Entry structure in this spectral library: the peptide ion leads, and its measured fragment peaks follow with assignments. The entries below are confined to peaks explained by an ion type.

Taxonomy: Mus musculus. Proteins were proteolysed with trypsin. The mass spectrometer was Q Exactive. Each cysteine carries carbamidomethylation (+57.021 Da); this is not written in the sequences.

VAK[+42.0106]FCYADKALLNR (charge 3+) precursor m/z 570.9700
120.0808 | 42 [imm(F)]
126.0912 | 99 [imm(K(ac)-17)]
136.0754 | 75 [imm(Y)]
143.1177 | 51 [a(2)]
171.1120 | 22 [b(2)]
175.1185 | 21 [y(1)]
242.1491 | 31 [internal-AK[+42.0106]]
290.1855 | 22 [internal-K[+42.0106]F-28]
308.1051 | 10 [internal-FC]
318.1816 | 6 [internal-K[+42.0106]F]
341.2167 | 12 [b(3)]
389.2159 | 9 [internal-AK[+42.0106]F]
402.2445 | 24 [y(3)]
515.3292 | 11 [y(4)]
532.2985 | 10 [y(9)^2]
586.3666 | 40 [y(5)]
612.3114 | 46 [y(10)^2]
714.4605 | 43 [y(6)]
829.4876 | 41 [y(7)]
900.5270 | 51 [y(8)]
1063.5819 | 78 [y(9)]
1223.6218 | 39 [y(10)]
1370.6906 | 100 [y(11)]
1540.7898 | 30 [y(12)]
1611.8271 | 58 [y(13)]
Estimated confidence: 0.99

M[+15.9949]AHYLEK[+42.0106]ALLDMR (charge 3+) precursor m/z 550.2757
102.0555 | 6 [imm(E)]
110.0714 | 36 [imm(H)]
126.0911 | 74 [imm(K(ac)-17)]
136.0754 | 28 [imm(Y)]
175.1187 | 9 [y(1)]
306.1586 | 100 [y(2)]
421.1850 | 12 [y(3)]
534.2691 | 48 [y(4)]
647.3536 | 18 [y(5)]
718.3901 | 21 [y(6)]
761.3301 | 15 [b(6)]
1002.4640 | 16 [b(8)]
Estimated confidence: 0.95

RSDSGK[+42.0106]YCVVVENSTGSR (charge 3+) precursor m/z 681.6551
126.0913 | 18 [imm(K(ac)-17)]
133.0425 | 9 [imm(C(cam))]
136.0754 | 28 [imm(Y)]
175.1182 | 14 [y(1)]
319.1704 | 11 [y(3)]
621.2952 | 23 [y(6)]
673.3254 | 61 [b(6)]
732.3314 | 14 [y(7)-18]
750.3358 | 46 [y(7)]
836.3879 | 47 [b(7)]
849.4044 | 100 [y(8)]
948.4736 | 82 [y(9)]
1095.4884 | 25 [b(9)]
Estimated confidence: 0.98

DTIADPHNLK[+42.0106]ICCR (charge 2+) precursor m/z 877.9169
110.0715 | 2 [imm(H)]
189.0861 | 1 [a(2)]
199.0710 | 1 [b(2)-18]
207.1237 | 2 [internal-PH-28]
217.0816 | 5 [b(2)]
235.1185 | 9 [internal-PH]
300.1551 | 3 [internal-IAD]
312.1541 | 9 [b(3)-18]
330.1648 | 3 [b(3)]
349.1607 | 3 [internal-PHN]
401.2031 | 1 [b(4)]
495.1792 | 5 [y(3)]
498.2186 | 1 [b(5)-18]
571.7802 | 12 [y(8)^2]
608.2644 | 6 [y(4)]
713.3388 | 1 [y(11)^2]
745.4387 | 1 [internal-PHNLK[+42.0106]I]
750.3445 | 1 [b(7)]
778.3677 | 7 [y(5)]
868.9122 | 2 [parent-18^2]
891.4528 | 8 [y(6)]
1005.4949 | 30 [y(7)]
1142.5508 | 7 [y(8)]
1239.6068 | 100 [y(9)]
1354.6364 | 4 [y(10)]
1425.6797 | 2 [y(11)]
1754.8265 | 19 [parent]
Estimated confidence: 0.99

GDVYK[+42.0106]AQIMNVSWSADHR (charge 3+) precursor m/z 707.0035
104.0531 | 30 [imm(M)]
126.0913 | 39 [imm(K(ac)-17)]
136.0755 | 42 [imm(Y)]
159.0914 | 12 [imm(W)]
173.0551 | 7 [b(2)]
175.1186 | 18 [y(1)]
200.1025 | 27 [internal-AQ]
214.1544 | 13 [internal-K[+42.0106]A-28]
242.1493 | 16 [internal-K[+42.0106]A]
244.1281 | 7 [a(3)]
246.0901 | 8 [internal-MN]
272.1234 | 28 [b(3)]
312.1769 | 100 [y(2)]
313.1849 | 4 [internal-AQI]
334.1754 | 23 [internal-YK[+42.0106]]
370.2073 | 16 [internal-K[+42.0106]AQ]
405.2115 | 9 [internal-YK[+42.0106]A]
427.2034 | 4 [y(3)]
433.2427 | 7 [internal-VYK[+42.0106]]
444.2257 | 7 [internal-AQIM]
483.2914 | 4 [internal-K[+42.0106]AQI]
498.2390 | 8 [y(4)]
533.2704 | 4 [internal-YK[+42.0106]AQ]
577.2983 | 7 [a(5)]
585.2724 | 44 [y(5)]
605.2913 | 4 [b(5)]
658.3141 | 4 [y(11)^2]
771.3510 | 44 [y(6)]
858.3839 | 96 [y(7)]
957.4550 | 24 [y(8)]
1071.4917 | 54 [y(9)]
1202.5330 | 60 [y(10)]
1315.6152 | 24 [y(11)]
1425.6660 | 8 [y(12)-18]
1514.7249 | 24 [y(13)]
1684.8177 | 6 [y(14)]
1847.8761 | 6 [y(15)]
Estimated confidence: 0.99